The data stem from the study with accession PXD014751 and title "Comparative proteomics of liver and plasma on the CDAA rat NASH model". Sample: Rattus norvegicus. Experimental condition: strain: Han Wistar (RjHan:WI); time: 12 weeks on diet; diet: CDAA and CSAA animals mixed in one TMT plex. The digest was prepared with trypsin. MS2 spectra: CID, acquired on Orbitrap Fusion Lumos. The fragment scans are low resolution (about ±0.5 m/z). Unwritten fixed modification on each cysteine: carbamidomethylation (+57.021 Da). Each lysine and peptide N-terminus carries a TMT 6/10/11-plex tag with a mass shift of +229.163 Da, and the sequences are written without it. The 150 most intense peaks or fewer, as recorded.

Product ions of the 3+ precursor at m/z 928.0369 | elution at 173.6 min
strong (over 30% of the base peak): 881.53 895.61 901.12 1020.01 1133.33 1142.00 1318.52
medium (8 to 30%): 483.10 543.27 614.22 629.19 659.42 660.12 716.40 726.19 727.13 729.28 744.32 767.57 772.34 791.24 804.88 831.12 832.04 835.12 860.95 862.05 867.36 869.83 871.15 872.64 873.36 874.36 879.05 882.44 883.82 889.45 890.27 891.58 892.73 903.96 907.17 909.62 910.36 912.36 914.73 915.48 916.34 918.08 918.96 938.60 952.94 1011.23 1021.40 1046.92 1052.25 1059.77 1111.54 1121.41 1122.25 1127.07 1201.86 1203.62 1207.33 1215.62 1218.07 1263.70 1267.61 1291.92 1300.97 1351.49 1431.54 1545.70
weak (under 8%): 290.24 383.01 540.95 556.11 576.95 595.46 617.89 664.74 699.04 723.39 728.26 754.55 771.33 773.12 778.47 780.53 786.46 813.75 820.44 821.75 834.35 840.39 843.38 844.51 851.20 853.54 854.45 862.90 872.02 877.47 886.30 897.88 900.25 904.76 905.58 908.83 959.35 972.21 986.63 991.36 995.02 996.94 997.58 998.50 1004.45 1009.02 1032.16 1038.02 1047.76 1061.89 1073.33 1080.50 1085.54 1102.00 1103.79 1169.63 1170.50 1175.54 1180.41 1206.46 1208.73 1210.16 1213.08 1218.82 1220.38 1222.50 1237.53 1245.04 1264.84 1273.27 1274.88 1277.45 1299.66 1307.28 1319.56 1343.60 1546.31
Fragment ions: 629.19 -> y5 | 744.32 -> y6 | 1021.40 -> y8 | 1237.53 -> y10 | 1351.49 -> y11 | 543.27 -> b3 | 729.28 -> b5 | 959.35 -> b7 | 1203.62 -> b9 | 1318.52 -> b10 | 1431.54 -> b11 | 716.40 -> b11 2+ | 1545.70 -> b12 | 831.12 -> b13 2+ | 881.53 -> b14 2+ | 938.60 -> b15 2+ | 1020.01 -> b16 2+ | 1142.00 -> b18 2+ | 1215.62 -> b19 2+ | 1300.97 -> b21 2+ | 890.27 -> y7-NH3 | 1220.38 -> y10-NH3 | 1263.70 -> b20-H2O 2+ | 1319.56 -> b10 iso1
Ranking: {"NQAADDDDEDLNDTNYDEFNGY": "99%"}
Mass error: -4.0 ppm
Explained intensity: 27%
Bonds covered: 15 of 21
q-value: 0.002
Measured neutral mass: 2781.089 Da
Specificity: one end was not made by the enzyme
Order not fixed by the main ion series: N1-A3, A4-D5, D8-E9, N20-G21